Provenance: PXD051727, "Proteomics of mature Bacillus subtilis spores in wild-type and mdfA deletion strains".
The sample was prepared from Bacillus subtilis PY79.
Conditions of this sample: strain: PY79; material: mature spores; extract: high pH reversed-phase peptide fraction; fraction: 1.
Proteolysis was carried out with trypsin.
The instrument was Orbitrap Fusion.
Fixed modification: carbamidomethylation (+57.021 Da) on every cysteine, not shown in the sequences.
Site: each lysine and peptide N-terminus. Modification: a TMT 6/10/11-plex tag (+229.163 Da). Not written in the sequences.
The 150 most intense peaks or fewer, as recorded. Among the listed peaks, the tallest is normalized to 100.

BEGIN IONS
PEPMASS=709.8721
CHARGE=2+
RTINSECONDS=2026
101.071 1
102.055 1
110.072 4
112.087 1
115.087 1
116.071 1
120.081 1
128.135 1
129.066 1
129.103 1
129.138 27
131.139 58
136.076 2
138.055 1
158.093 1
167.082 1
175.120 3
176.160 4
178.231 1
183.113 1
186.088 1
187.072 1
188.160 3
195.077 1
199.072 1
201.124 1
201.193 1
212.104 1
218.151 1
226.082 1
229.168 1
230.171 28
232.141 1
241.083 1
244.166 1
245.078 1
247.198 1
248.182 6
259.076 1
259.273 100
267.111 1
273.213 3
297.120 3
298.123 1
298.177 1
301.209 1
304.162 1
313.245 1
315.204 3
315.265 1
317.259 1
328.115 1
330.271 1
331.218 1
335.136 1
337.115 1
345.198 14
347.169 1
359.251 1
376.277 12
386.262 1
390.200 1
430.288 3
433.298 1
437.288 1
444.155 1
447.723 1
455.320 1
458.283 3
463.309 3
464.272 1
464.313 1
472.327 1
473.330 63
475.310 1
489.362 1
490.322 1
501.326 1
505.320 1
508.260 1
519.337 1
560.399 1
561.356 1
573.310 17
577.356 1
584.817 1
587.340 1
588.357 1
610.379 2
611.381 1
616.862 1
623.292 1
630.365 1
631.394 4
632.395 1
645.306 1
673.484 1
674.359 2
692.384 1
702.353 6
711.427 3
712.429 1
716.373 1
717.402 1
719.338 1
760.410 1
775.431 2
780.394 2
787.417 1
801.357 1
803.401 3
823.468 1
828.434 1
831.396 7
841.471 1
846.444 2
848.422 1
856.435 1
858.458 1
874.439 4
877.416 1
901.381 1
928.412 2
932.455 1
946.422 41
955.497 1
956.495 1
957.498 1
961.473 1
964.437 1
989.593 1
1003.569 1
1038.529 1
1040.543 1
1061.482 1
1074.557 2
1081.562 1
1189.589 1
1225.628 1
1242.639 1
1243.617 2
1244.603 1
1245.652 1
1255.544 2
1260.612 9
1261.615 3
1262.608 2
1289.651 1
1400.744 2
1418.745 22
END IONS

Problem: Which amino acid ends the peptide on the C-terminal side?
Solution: Residue: lysine (K).

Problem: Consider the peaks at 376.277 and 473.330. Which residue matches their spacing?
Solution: gap=97.053; residue=proline (P); residue mass=97.053

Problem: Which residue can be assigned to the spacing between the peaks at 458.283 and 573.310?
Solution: The interval measures 115.027 and matches aspartate (D), residue mass 115.027.

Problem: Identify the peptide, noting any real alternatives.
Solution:
1. DLDEEDPK 99%

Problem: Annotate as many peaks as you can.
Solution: 376.277 y1, 473.330 y2, 588.357 y3, 717.402 y4, 846.444 y5, 961.473 y6, 1074.557 y7, 345.198 b1, 458.283 b2, 573.310 b3, 702.353 b4, 831.396 b5, 946.422 b6, 359.251 y1-NH3, 455.320 y2-H2O, 828.434 y5-H2O, 928.412 b6-H2O, 430.288 a2, 674.359 a4, 803.401 a5, 1418.745 parent, 245.078 internal DE, 102.055 immonium E, 230.171 whole tag, 128.135 tag reporter, 129.138 tag reporter, 131.139 tag reporter

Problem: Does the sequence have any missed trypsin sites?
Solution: Missed cleavages: none.

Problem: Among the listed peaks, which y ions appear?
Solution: y1, y2, y3, y4, y5, y6 and y7.